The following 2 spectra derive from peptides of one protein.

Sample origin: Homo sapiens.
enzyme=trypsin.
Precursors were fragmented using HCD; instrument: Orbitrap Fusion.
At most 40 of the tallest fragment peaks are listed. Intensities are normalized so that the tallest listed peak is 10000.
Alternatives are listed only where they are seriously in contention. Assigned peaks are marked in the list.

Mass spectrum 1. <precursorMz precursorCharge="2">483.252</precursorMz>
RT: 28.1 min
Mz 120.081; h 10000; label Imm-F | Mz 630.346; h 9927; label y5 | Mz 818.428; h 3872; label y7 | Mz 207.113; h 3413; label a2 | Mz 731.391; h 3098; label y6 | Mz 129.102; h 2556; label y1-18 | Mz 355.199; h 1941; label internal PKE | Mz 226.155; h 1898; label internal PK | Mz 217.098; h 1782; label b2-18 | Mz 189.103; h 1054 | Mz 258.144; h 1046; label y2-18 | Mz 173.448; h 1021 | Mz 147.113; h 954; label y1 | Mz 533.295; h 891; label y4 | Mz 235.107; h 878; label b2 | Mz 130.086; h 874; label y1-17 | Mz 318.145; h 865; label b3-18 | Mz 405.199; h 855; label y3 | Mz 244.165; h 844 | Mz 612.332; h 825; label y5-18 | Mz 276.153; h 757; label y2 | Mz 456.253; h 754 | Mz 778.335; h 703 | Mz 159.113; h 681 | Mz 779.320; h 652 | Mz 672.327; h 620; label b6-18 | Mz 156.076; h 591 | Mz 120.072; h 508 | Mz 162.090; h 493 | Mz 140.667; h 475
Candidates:
* FSTPKEEK [0.99]

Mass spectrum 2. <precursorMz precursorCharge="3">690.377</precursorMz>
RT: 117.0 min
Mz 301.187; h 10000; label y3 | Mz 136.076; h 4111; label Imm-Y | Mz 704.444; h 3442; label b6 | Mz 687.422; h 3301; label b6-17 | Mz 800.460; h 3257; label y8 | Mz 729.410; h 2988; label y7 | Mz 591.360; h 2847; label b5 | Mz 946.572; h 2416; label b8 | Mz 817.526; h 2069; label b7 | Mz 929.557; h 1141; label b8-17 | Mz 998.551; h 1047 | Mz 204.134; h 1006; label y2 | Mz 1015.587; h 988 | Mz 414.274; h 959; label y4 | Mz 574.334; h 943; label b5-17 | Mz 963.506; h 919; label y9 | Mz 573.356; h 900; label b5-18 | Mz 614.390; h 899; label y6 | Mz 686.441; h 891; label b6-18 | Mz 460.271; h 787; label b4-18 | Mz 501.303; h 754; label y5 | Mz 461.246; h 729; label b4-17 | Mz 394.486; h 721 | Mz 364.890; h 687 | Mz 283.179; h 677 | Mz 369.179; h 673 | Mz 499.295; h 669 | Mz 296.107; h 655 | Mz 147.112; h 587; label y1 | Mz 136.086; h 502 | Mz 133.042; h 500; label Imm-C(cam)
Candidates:
* QVIHLILEC(cam)YADLSLPGK [0.99]

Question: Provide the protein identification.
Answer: Gem-associated protein 4 (GEMIN4, P57678).

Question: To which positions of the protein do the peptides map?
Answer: QVIHLILECYADLSLPGK (478-495), FSTPKEEK (615-622).

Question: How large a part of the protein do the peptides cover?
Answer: Of the 1058 residues in the protein, the peptides cover 26, or 2%.